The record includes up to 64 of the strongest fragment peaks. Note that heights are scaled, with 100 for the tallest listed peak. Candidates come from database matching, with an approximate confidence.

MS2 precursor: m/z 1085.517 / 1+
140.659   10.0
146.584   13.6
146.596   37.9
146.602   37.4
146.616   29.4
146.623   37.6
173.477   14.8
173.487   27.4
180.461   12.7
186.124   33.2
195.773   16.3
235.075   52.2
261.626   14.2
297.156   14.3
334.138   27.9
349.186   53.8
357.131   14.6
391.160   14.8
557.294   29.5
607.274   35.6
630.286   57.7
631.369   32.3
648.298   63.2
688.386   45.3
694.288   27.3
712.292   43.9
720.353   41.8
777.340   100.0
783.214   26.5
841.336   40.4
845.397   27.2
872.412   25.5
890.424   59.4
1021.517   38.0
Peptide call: SM(ox)YGKEELL
Match confidence: high
Modifications: oxidation on M2
Chemical formula: C47H76N10O17S
Theoretical neutral mass: 1084.5111 Da
Intensity explained: 52%
Protein: Kinesin-like protein KIF20A (KIF20A, O95235)
Organism: Homo sapiens
Residues the ladder does not order: S1-M2, K5-E6
Assigned peaks: 235.075 -> b2; 334.138 -> b3-CH4SO; 349.186 -> internal-YGK; 391.160 -> b4-CH4SO; 631.369 -> y5; 648.298 -> b6-CH4SO; 688.386 -> y6; 694.288 -> b6-H2O; 712.292 -> b6; 777.340 -> b7-CH4SO; 841.336 -> b7; 890.424 -> b8-CH4SO; 1021.517 -> precursor-CH4SO

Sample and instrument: The biological source of the sample is Homo sapiens. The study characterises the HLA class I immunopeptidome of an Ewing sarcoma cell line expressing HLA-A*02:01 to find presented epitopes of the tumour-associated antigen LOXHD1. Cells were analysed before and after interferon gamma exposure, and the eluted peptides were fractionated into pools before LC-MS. No enzymatic digestion preceded the measurement of these peptides. Data acquired on Orbitrap Fusion.